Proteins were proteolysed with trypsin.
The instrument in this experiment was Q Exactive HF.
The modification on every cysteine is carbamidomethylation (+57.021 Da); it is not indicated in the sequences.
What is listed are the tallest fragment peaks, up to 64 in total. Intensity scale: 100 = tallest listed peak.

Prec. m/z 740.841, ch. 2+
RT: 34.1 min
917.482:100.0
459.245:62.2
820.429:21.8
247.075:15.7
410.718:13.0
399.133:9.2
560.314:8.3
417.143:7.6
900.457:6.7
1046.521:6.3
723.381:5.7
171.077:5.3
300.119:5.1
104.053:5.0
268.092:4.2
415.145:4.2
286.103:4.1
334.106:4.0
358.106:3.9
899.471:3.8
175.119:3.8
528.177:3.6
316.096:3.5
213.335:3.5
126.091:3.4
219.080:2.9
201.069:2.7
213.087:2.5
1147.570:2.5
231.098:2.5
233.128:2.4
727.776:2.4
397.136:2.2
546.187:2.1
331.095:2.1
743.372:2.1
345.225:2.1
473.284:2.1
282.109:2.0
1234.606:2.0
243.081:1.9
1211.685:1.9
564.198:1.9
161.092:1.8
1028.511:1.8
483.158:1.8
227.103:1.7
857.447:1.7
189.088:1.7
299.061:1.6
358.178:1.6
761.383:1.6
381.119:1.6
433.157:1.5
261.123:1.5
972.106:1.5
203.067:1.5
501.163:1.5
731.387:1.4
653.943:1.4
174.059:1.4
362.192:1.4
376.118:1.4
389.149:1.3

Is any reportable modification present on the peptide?
Yes. To report: acetylation on K11.

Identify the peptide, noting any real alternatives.
MDSTEPPYSQK[Acetyl]R (0.99)

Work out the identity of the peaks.
imm(M) 104.05
imm(K(ac)-NH3) 126.09
internal-ST-CO 161.09
internal-ST-H2O 171.08
y1+ 175.12
internal-ST 189.09
internal-DS 203.07
internal-TE-H2O 213.09
a2+ 219.08
internal-EP 227.10
internal-TE 231.10
internal-PY-CO 233.13
b2+ 247.08
internal-PY 261.12
b3-H2O+ 316.10
b3+ 334.11
y2+ 345.23
internal-PPY 358.18
y6++ 410.72
b4-H2O+ 417.14
internal-DSTE 433.16
y7++ 459.25
y3+ 473.28
b5-H2O+ 546.19
y4+ 560.31
b5+ 564.20
y5+ 723.38
internal-PPYSQK[Acetyl] 743.37
y6+ 820.43
y7-H2O+ 899.47
y7-NH3+ 900.46
y7+ 917.48
y8-H2O+ 1028.51
y8+ 1046.52
y9+ 1147.57
y10+ 1234.61